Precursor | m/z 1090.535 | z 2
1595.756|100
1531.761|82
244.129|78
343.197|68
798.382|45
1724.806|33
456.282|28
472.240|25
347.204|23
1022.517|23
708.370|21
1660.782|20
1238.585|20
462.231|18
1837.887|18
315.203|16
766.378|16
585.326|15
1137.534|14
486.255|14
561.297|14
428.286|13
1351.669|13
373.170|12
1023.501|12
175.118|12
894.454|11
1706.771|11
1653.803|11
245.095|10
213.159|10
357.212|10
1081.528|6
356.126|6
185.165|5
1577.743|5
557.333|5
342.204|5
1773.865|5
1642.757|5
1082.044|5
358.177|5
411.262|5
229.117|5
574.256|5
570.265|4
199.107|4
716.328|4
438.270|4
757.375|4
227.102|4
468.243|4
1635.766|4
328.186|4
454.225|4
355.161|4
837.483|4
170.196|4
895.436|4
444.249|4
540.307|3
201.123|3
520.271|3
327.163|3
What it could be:
- SGVVIEPM[Oxidation]LTDQWFVDTAR: 99%
PTMs: oxidation on M8; Monoisotopic mass: 2179.0620 Da; Share of listed intensity explained: 79%; Backbone bonds with an ion: 14 of 18; Protein: Valine--tRNA ligase (valS, A1B4H8); Residues: 432-450; Species: Paracoccus denitrificans; Precursor neutral mass: 2179.055 Da
Peak labels:
- y13, 1595.756
- y13-CH4SO, 1531.761
- b3, 244.129
- b4, 343.197
- y13^2+, 798.382
- y14, 1724.806
- b5, 456.282
- y3, 347.204
- y8, 1022.517
- y6, 708.370
- y10, 1238.585
- y4, 462.231
- y15, 1837.887
- a4, 315.203
- y13-CH4SO^2+, 766.378
- b6, 585.326
- y9, 1137.534
- y5, 561.297
- a5, 428.286
- y11, 1351.669
- y1, 175.118
- y7, 894.454
- y14-H2O, 1706.771
- internal-PM[Oxidation], 245.095
- internal-VI, 213.159
- prec-H2O^2+, 1081.528
- internal-VI-CO, 185.165
- y13-H2O, 1577.743
- a6, 557.333
- internal-VIE, 342.204
- internal-PM[Oxidation]LTD, 574.256
- internal-EP-CO, 199.107
- b5-H2O, 438.270
- internal-EP, 227.102

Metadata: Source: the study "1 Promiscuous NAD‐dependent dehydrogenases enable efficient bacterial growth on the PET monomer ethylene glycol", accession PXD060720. The biological source of the sample is Paracoccus denitrificans SD1. Conditions of this sample: material: cells. Cleaved with trypsin. The instrument was Orbitrap Exploris 480, and the fragmentation method was HCD.